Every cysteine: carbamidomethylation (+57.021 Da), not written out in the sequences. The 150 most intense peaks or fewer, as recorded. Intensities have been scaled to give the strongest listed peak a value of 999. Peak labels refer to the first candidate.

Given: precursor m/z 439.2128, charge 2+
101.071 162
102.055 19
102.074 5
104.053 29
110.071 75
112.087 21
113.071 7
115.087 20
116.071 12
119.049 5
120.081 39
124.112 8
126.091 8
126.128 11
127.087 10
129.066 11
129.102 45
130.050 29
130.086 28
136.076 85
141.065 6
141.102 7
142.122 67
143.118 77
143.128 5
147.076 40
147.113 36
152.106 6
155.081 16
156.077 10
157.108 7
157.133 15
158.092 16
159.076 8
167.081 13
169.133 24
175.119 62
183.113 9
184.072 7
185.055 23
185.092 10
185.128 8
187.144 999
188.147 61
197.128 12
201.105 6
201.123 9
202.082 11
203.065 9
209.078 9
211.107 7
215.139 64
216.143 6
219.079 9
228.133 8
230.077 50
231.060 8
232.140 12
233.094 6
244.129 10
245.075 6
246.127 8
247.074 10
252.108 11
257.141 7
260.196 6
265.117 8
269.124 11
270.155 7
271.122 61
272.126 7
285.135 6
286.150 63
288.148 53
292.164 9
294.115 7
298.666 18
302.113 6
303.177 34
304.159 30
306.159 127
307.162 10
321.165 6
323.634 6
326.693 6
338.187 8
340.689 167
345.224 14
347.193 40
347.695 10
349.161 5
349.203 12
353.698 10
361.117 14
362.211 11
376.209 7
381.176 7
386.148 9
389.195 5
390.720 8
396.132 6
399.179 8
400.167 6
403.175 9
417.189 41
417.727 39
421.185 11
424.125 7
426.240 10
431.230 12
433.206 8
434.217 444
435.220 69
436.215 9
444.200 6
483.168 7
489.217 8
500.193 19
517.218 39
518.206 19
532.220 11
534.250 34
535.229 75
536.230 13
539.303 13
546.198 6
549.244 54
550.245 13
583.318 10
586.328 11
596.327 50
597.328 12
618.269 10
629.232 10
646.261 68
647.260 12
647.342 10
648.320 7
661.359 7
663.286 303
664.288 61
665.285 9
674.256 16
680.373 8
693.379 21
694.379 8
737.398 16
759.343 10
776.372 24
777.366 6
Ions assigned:
imm(Q) 101.07
imm(Q) M+1 102.07
imm(M) 104.05
imm(R-NH3) 112.09
y1-H2O 129.07
y1-NH3 130.05
y1 147.08
a2 187.14
a2 M+1 188.15
b2-H2O 197.13
int. ND-CO 202.08
b2 215.14
b2 M+1 216.14
int. DM-CO 219.08
int. LN 228.13
int. ND 230.08
int. DM 247.07
y2-NH3 286.15
int. MR 288.15
y2 303.18
y5-NH3^2 323.63
int. NDM 361.12
int. DMR 403.18
y3-NH3 417.19
y3 434.22
y3 M+1 435.22
int. NDMR 517.22
y4-NH3 532.22
y4 549.24
y4 M+1 550.25
y5-NH3 646.26
y5-NH3 M+1 647.26
y5 663.29
y5 M+1 664.29
y6-NH3 759.34
y6 776.37
Proposed peptide: TLNDMRQ (99%)
PTMs: none
Formula: C34H60N12O13S
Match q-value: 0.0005
Observed mass: 876.411 Da
Termini: one end was not made by the enzyme
Residues whose order the peaks leave open: none

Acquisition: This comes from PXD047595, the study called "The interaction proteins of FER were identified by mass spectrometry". Biological source: Arabidopsis thaliana. Sample conditions: genotype: FER-GFP transgenic; treatment: FER-GFP pull-down. Protein cleavage by trypsin. Note that the data were acquired on Q Exactive Plus with HCD fragmentation.